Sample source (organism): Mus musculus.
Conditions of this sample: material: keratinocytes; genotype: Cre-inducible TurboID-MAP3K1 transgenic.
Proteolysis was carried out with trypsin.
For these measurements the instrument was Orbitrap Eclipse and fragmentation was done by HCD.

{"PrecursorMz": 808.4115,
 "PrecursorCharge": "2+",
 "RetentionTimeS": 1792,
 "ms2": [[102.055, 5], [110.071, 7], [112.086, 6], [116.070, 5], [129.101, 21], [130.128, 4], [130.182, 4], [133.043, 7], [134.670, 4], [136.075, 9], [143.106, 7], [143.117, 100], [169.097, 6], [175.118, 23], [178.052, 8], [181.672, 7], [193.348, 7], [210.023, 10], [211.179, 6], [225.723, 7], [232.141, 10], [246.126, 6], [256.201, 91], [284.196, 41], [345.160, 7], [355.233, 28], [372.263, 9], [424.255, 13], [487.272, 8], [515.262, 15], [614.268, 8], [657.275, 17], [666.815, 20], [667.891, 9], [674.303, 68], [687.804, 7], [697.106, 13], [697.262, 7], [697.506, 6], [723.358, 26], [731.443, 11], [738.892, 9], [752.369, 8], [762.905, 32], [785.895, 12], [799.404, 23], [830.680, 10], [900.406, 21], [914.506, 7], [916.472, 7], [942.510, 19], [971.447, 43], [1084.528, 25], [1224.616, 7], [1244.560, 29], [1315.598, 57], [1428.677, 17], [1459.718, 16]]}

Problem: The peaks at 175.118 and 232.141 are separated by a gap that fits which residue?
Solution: Between the peaks lies a gap of 57.023, matching glycine (G), for which the residue mass is 57.021.

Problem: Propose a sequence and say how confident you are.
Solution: [Carbamidomethyl]-LLAC[Carbamidomethyl]IASRPGQC[Carbamidomethyl]GR
Assignment confidence: 90%
Alternative assignments: none

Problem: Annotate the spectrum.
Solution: y1 (175.12), y2 (232.14), y6 (674.30), y12 2+ (666.82), y13 2+ (723.36), b2 (284.20), b3 (355.23), b4 (515.26), b8 (942.51), y6-NH3 (657.28), y8-NH3 (900.41), y9-NH3 (971.45), y10-NH3 (1084.53), y11-NH3 (1244.56), y12-NH3 (1315.60), y13-NH3 (1428.68), a1 (143.12), a2 (256.20), precursor-H2O 2+ (799.40), internal-LAC[Carbamidomethyl] (345.16), Imm-R-NH3 (112.09), Imm-C(cam) (133.04)

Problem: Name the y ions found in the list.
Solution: y1, y2, y6, y12 and y13.

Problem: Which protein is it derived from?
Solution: Small ribosomal subunit protein eS8 (Rps8, P62242), residues 171 to 184.